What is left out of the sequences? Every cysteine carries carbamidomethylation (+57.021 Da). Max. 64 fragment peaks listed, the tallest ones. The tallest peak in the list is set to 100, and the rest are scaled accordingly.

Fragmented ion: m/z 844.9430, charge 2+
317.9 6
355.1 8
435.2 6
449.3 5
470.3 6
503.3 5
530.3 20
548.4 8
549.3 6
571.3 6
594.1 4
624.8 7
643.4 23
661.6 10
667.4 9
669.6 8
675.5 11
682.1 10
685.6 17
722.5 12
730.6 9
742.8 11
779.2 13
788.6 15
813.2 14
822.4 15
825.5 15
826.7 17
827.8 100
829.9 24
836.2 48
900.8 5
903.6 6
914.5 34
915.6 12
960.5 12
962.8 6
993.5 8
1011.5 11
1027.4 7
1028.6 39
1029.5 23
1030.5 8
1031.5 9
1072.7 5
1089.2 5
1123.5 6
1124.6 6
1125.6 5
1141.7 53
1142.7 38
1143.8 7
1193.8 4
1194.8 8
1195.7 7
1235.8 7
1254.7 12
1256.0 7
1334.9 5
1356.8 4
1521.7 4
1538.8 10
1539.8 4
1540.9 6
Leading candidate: VYATILNAGTNTDGFK[Label:2H(4)] - 0.99
Calculated mass: 1687.8719 Da
Intensity explained: 47%
Bond coverage: 9 of 15
Protein's organism: Homo sapiens
Order taken from the database: V1-T4, A8-G9, T10-N11, G14-F15
Peak annotations: [(470.3, "y4"), (571.3, "y5"), (914.5, "y9"), (1028.6, "y10"), (1141.7, "y11"), (1254.7, "y12"), (435.2, "b4"), (548.4, "b5"), (661.6, "b6"), (903.6, "b9"), (1334.9, "b13"), (1538.8, "b15"), (667.4, "y6-H2O"), (825.5, "y8-H2O"), (1011.5, "y10-NH3"), (530.3, "b5-H2O"), (643.4, "b6-H2O"), (836.2, "precursor-H2O²⁺"), (915.6, "y9+i"), (1029.5, "y10+i"), (1142.7, "y11+i"), (1539.8, "b15+i")]

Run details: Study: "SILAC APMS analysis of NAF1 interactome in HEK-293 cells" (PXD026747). Sample: Homo sapiens. Affinity purification of GFP-tagged H/ACA RNP proteins (NAF1, NHP2, GAR1) from inducible HEK293 cells with SILAC labelling against control cells without the tagged protein. The aim is to map the interactome and the assembly intermediates of box H/ACA RNPs. Cleaved with trypsin. Acquisition was done on LTQ Orbitrap Elite. Fragment m/z values are accurate only to about 0.5.